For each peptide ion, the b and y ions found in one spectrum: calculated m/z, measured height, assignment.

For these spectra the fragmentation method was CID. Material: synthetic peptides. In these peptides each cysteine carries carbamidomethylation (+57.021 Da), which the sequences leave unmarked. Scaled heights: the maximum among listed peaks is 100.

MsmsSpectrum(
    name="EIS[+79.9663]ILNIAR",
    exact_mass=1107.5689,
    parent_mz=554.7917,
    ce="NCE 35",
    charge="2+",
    mz_array=np.array([175.119, 237.145, 243.134, 246.156, 293.687, 350.229, 359.240, 410.132, 433.728, 473.283, 490.270, 523.216, 586.367, 636.300, 699.451, 750.343, 863.427, 866.450, 934.465, 979.534]),
    intensity_array=np.array([11, 1, 41, 49, 5, 3, 38, 13, 13, 82, 13, 19, 100, 3, 7, 2, 4, 20, 3, 4]),
    ion=["y1", "y4^2", "b2", "y2", "y5^2", "y6^2", "y3", "b3", "y7^2", "y4", "y8^2", "b4", "y5", "b5", "y6", "b6", "b7", "y7", "b8", "y8"]
)

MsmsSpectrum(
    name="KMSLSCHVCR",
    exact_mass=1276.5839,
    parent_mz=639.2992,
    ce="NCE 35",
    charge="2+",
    mz_array=np.array([260.143, 335.150, 347.175, 366.157, 409.673, 434.218, 460.259, 466.215, 509.731, 547.291, 552.243, 571.277, 575.252, 707.321, 731.308, 818.340, 844.380, 931.424, 943.449, 1018.456, 1103.479, 1149.496]),
    intensity_array=np.array([6, 16, 2, 2, 6, 13, 6, 5, 38, 4, 3, 22, 100, 5, 24, 61, 8, 20, 14, 68, 7, 29]),
    ion=["b2", "y2", "b3", "y5^2", "y6^2", "y3", "b4", "y7^2", "y8^2", "b5", "b9^2", "y4", "y9^2", "b6", "y5", "y6", "b7", "y7", "b8", "y8", "b9", "y9"]
)

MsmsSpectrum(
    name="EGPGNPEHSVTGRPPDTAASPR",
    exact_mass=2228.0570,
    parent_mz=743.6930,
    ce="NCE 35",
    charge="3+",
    mz_array=np.array([455.188, 456.233, 502.725, 534.283, 562.794, 602.326, 613.318, 659.810, 662.852, 706.368, 708.337, 717.353, 774.898, 814.405, 818.343, 839.419, 887.945, 911.458, 944.967, 973.477, 1022.004]),
    intensity_array=np.array([2, 4, 1, 1, 6, 14, 10, 3, 8, 22, 3, 2, 22, 6, 2, 4, 100, 9, 5, 3, 1]),
    ion=["b5", "y9^2", "b10^2", "y10^2", "y11^2", "y6", "y12^2", "b13^2", "y13^2", "y14^2", "b14^2", "y7", "y15^2", "y8", "b8", "y16^2", "y17^2", "y9", "y18^2", "y19^2", "y20^2"]
)

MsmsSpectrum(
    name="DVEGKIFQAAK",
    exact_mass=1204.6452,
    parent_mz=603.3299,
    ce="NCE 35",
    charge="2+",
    mz_array=np.array([215.103, 218.150, 289.187, 344.145, 401.167, 403.250, 417.246, 431.761, 459.240, 494.759, 496.282, 529.262, 530.277, 545.816, 564.314, 642.346, 677.398, 789.414, 805.493, 862.515, 917.473, 988.510, 991.557, 1059.547]),
    intensity_array=np.array([17, 7, 12, 9, 8, 6, 12, 42, 2, 3, 67, 12, 7, 100, 72, 21, 94, 10, 19, 87, 7, 11, 43, 19]),
    ion=["b2", "y2", "y3", "b3", "b4", "y7^2", "y4", "y8^2", "b8^2", "b9^2", "y9^2", "b5", "b10^2", "y10^2", "y5", "b6", "y6", "b7", "y7", "y8", "b8", "b9", "y9", "b10"]
)

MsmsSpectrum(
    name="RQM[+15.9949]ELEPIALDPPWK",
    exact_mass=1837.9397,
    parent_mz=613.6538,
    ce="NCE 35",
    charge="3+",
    mz_array=np.array([215.626, 216.605, 281.126, 285.167, 321.666, 337.668, 378.208, 402.189, 413.727, 430.245, 432.202, 450.716, 507.258, 518.795, 527.298, 542.776, 561.245, 583.316, 599.318, 642.325, 656.832, 674.329, 705.358, 755.409, 777.897, 803.372, 826.446, 841.927, 846.924, 939.530, 1013.508, 1036.583, 1084.546]),
    intensity_array=np.array([1, 2, 1, 1, 1, 3, 2, 17, 10, 2, 2, 21, 31, 100, 54, 83, 7, 7, 38, 29, 55, 8, 3, 39, 1, 89, 33, 2, 9, 4, 6, 13, 2]),
    ion=["y3^2", "b3^2", "b4^2", "b2", "y5^2", "b5^2", "y6^2", "b6^2", "y7^2", "y3", "b3", "b7^2", "b8^2", "y9^2", "y4", "b9^2", "b4", "y10^2", "b10^2", "y5", "b11^2", "b5", "b12^2", "y6", "y13^2", "b6", "y7", "y14^2", "b14^2", "y8", "b8", "y9", "b9"]
)

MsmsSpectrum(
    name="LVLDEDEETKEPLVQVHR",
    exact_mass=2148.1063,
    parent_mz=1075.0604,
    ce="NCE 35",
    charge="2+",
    mz_array=np.array([312.178, 411.246, 441.271, 539.305, 570.313, 603.851, 638.373, 668.373, 685.340, 732.894, 751.457, 790.407, 814.383, 848.510, 854.929, 912.442, 943.425, 968.984, 977.553, 1018.518, 1044.473, 1105.648, 1172.568, 1206.695, 1301.611, 1335.738, 1398.663, 1464.781, 1511.748, 1579.807, 1610.816, 1708.850, 1738.875, 1823.877, 1837.943, 1975.002]),
    intensity_array=np.array([1, 5, 1, 13, 2, 2, 6, 2, 4, 5, 2, 5, 4, 100, 20, 6, 7, 19, 45, 3, 20, 16, 6, 23, 29, 10, 2, 13, 2, 4, 5, 1, 1, 1, 2, 7]),
    ion=["y2", "y3", "b4", "y4", "b5", "y10^2", "y5", "y11^2", "b6", "y12^2", "y6", "y13^2", "b7", "y7", "y14^2", "y15^2", "b8", "y16^2", "y8", "y17^2", "b9", "y9", "b10", "y10", "b11", "y11", "b12", "y12", "b13", "y13", "b14", "y14", "b15", "y15", "b16", "b17"]
)

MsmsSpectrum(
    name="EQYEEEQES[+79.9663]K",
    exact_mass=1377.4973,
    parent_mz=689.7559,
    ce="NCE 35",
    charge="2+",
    mz_array=np.array([258.108, 314.111, 421.172, 443.154, 479.674, 550.214, 561.205, 571.212, 625.235, 679.257, 700.255, 808.300, 829.298, 936.358, 958.340, 1065.401, 1121.403]),
    intensity_array=np.array([12, 21, 4, 18, 2, 4, 71, 26, 2, 5, 37, 4, 100, 3, 51, 3, 57]),
    ion=["b2", "y2", "b3", "y3", "y7^2", "b4", "y8^2", "y4", "y9^2", "b5", "y5", "b6", "y6", "b7", "y7", "b8", "y8"]
)

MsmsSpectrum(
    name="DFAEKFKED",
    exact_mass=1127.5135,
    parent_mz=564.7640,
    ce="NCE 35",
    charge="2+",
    mz_array=np.array([263.103, 334.140, 391.182, 398.198, 433.724, 463.182, 498.245, 507.251, 538.251, 591.277, 666.346, 738.346, 795.388, 866.425]),
    intensity_array=np.array([30, 14, 11, 2, 43, 10, 58, 100, 22, 3, 26, 14, 27, 57]),
    ion=["b2", "b3", "y3", "y6^2", "b7^2", "b4", "b8^2", "y8^2", "y4", "b5", "y5", "b6", "y6", "y7"]
)

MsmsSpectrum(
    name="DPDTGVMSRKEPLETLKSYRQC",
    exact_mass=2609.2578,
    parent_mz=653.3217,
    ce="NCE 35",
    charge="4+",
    mz_array=np.array([213.087, 328.114, 421.203, 429.162, 528.269, 551.287, 585.251, 603.321, 608.785, 626.271, 632.332, 633.328, 676.012, 697.858, 709.035, 713.304, 713.853, 716.292, 728.042, 762.380, 768.727, 778.375, 800.067, 803.324, 811.413, 826.427, 828.898, 832.418, 841.398, 885.441, 949.488]),
    intensity_array=np.array([4, 6, 4, 4, 8, 4, 4, 4, 6, 14, 14, 4, 14, 18, 10, 16, 6, 4, 56, 100, 4, 4, 54, 2, 4, 4, 4, 4, 6, 4, 2]),
    ion=["b2", "b3", "y6^2", "b4", "y8^2", "y13^3", "b6", "y14^3", "b11^2", "y4", "y15^3", "b17^3", "y16^3", "y11^2", "y17^3", "y5", "b13^2", "b7", "y18^3", "y12^2", "b20^3", "b14^2", "y20^3", "b8", "b21^3", "y13^2", "b15^2", "y21^3", "y6", "b16^2", "b17^2"]
)

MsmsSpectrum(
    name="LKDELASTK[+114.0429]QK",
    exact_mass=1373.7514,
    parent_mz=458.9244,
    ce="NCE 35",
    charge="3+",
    mz_array=np.array([147.113, 242.186, 243.632, 259.158, 275.171, 300.174, 309.682, 335.692, 353.198, 357.213, 379.208, 388.717, 429.732, 445.259, 486.256, 509.780, 517.309, 550.801, 567.293, 599.340, 614.830, 618.357, 631.341, 670.377, 705.389, 757.409, 776.426, 858.457, 889.510]),
    intensity_array=np.array([11, 22, 11, 13, 43, 29, 29, 60, 100, 16, 27, 38, 29, 40, 21, 19, 87, 71, 57, 46, 59, 62, 79, 92, 90, 16, 14, 3, 2]),
    ion=["y1", "b2", "b4^2", "y3^2", "y2", "b5^2", "y4^2", "b6^2", "y5^2", "b3", "b7^2", "y6^2", "b8^2", "y7^2", "b4", "y8^2", "y3", "b9^2", "y9^2", "b5", "b10^2", "y4", "y10^2", "b6", "y5", "b7", "y6", "b8", "y7"]
)